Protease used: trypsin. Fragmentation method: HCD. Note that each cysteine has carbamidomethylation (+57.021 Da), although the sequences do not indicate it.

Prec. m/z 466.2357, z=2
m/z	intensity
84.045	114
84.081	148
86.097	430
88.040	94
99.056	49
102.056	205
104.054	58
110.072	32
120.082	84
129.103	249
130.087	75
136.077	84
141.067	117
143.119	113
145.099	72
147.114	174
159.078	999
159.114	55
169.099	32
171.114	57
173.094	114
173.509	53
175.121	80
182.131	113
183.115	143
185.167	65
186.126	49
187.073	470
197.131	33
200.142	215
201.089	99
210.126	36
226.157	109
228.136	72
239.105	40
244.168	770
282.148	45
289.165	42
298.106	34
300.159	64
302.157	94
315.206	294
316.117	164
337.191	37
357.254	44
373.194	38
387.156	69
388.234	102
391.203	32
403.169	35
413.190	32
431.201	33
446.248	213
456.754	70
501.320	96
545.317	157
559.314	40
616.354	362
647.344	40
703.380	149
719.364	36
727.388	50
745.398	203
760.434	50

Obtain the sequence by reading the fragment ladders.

Precursor (2+) at m/z 466.2357: neutral mass 930.457 Da.

y-ion series, C-terminus onward, starting at 19.018 (water plus a proton):
y1 147.114: +128.096 = K
y2 244.168: +97.054 = P
y3 315.206: +71.038 = A
y4 446.248: +131.042 = M
y5 545.317: +99.069 = V
y6 616.354: +71.037 = A
y7 745.398: +129.044 = E
Last y -> MH+ (whole peptide): 186.07 = maybe W, or A + D, or E + G; order not shown

We read the b series from the N-terminus, starting from a proton (1.007):
b ion 187.073: +186.066 = maybe W, or A + D, or E + G; order not shown
b ion 316.117: +129.044 = E
b ion 387.156: +71.039 = A

From these steps alone: {186.066}EAVMAPK.

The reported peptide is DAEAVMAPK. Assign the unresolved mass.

Gap 186.066 -> DA (186.064)
Peptide mass: 930.448 Da (calculated).

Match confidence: 99%
Fragment matches: 159.08: a2 | 244.17: y2 | 187.07: b2 | 616.35: y6 | 315.21: y3 | 129.10: y1-H2O | 446.25: y4 | 102.06: imm(E) | 745.40: y7 | 147.11: y1 | 316.12: b3 | 545.32: y5 | 84.08: imm(K-NH3) | 84.05: imm(E-H2O) | 173.09: int. AE-CO | 143.12: int. AV-CO | 226.16: y2-H2O | 201.09: int. AE | 88.04: a1 | 302.16: int. AVM | 130.09: y1-NH3 | 387.16: b4 | 300.16: int. EAV | 104.05: imm(M) | 171.11: int. AV | 727.39: y7-H2O | 282.15: int. EAV-H2O | 373.19: int. AVMA | 298.11: b3-H2O | 431.20: int. EAVM | 169.10: int. AP